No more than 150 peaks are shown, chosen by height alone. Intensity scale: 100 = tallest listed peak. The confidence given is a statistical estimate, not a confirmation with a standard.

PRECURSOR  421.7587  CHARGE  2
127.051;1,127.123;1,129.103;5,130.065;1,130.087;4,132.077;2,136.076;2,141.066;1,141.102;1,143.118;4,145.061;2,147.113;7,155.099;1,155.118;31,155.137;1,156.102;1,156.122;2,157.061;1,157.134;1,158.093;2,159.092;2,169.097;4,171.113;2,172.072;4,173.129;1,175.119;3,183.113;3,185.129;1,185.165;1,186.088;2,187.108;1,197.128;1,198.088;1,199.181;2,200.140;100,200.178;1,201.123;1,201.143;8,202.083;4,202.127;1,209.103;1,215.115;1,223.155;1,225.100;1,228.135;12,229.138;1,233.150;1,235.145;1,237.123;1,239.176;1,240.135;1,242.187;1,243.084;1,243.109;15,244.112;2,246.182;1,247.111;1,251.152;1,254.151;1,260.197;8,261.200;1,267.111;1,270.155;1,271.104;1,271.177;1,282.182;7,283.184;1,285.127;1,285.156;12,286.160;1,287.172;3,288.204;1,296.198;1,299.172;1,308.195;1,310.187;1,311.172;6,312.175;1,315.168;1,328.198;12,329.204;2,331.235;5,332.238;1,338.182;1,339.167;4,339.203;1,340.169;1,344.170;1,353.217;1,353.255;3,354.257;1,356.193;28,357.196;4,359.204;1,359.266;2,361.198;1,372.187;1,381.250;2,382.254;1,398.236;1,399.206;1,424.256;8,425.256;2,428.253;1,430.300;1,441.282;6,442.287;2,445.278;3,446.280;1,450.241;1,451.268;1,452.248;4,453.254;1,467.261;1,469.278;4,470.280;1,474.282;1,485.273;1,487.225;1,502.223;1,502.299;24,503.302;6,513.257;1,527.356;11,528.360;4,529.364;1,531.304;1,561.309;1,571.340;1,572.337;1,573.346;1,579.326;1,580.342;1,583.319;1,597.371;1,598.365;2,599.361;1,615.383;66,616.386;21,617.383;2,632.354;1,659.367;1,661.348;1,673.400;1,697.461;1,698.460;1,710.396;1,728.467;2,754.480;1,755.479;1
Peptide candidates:
* (+57.02)-GILGNAIK - high
Mods: carbamidomethylation on the N-terminus
Molecular formula: C37H67N11O11
Theoretical neutral mass: 841.5022 Da
Error: +0.8 ppm
Bond coverage: 7 of 7
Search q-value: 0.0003
Organism: Homo sapiens
Observed mass: 841.503 Da
Order taken from the database: none
Fragment annotation:
m/z 147.113: y1 +K
m/z 260.197: y2 +I
m/z 331.235: y3 +A
m/z 445.278: y4 +N
m/z 502.299: y5 +G
m/z 615.383: y6 +L
m/z 308.195: y6^2+
m/z 728.467: y7 +I
m/z 228.135: b2 +(+57.02)-GI
m/z 398.236: b4 +LG
m/z 583.319: b6 +NA
m/z 129.103: y1-18
m/z 130.087: y1-17
m/z 242.187: y2-18
m/z 428.253: y4-17
m/z 485.273: y5-17
m/z 200.140: a2
m/z 143.118: LG-28 internal
m/z 157.134: AI-28 internal
m/z 158.093: NA-28 internal
m/z 171.113: LG internal
m/z 172.072: GN internal
m/z 185.129: AI internal
m/z 186.088: NA internal
m/z 243.109: GNA internal
m/z 285.156: LGN internal
m/z 299.172: NAI internal
m/z 356.193: LGNA internal
m/z 201.143: a2 isotope
m/z 229.138: b2 isotope
m/z 244.112: GNA internal isotope
m/z 261.200: y2 isotope
m/z 286.160: LGN internal isotope
m/z 332.238: y3 isotope
m/z 357.196: LGNA internal isotope
m/z 446.280: y4 isotope
m/z 503.302: y5 isotope
m/z 616.386: y6 isotope

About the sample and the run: organism=Homo sapiens. Sample conditions: material: lens fiber cells; extract: urea-insoluble fraction. For digestion, trypsin was used. Acquisition details: instrument Q Exactive, fragmentation HCD.